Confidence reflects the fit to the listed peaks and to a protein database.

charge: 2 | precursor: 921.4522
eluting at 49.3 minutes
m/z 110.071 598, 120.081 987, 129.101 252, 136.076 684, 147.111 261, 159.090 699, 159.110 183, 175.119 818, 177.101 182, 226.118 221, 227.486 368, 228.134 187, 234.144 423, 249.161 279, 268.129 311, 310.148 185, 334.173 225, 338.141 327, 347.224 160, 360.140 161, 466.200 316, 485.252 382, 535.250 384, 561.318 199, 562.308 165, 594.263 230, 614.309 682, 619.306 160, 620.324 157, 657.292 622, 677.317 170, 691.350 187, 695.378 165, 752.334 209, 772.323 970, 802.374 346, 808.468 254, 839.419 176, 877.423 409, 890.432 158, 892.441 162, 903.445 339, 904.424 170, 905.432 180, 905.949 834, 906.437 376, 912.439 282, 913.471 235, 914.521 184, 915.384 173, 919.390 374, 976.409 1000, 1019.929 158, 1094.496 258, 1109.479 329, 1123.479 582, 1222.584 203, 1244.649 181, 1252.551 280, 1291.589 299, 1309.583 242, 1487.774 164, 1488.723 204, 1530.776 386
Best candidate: (+42.01)-SAHQQGTELDLSWISK
Match probability: 99%
Other contenders: -
Mods: acetylation on the N-terminus | Calculated monoisotopic mass: 1840.8955 Da | Explained intensity: 24% | Bond coverage: 10 of 15 | Protein: Deoxyribose-phosphate aldolase (DERA, Q3T0V9) | Location: 2-17 | Species: Bos taurus | Observed mass: 1840.890 Da
Annotated peaks: 110.071 -> imm(H), 129.101 -> y1-H2O, 147.111 -> y1, 159.090 -> imm(W), 234.144 -> y2, 310.148 -> a3, 338.141 -> b3, 347.224 -> y3, 466.200 -> b4, 594.263 -> b5, 620.324 -> y5, 752.334 -> b7, 912.439 -> p-H2O++, 1109.479 -> b10, 1222.584 -> b11, 1291.589 -> b12-H2O, 1309.583 -> b12

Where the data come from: The material is from Bos taurus. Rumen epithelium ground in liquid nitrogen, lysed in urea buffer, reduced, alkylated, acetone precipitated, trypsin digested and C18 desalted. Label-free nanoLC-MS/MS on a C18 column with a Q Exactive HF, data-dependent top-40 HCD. The sample: strain: Holstein; material: rumen epithelium. Proteins were proteolysed with trypsin. Fragmentation by HCD; spectra measured on Q Exactive HF.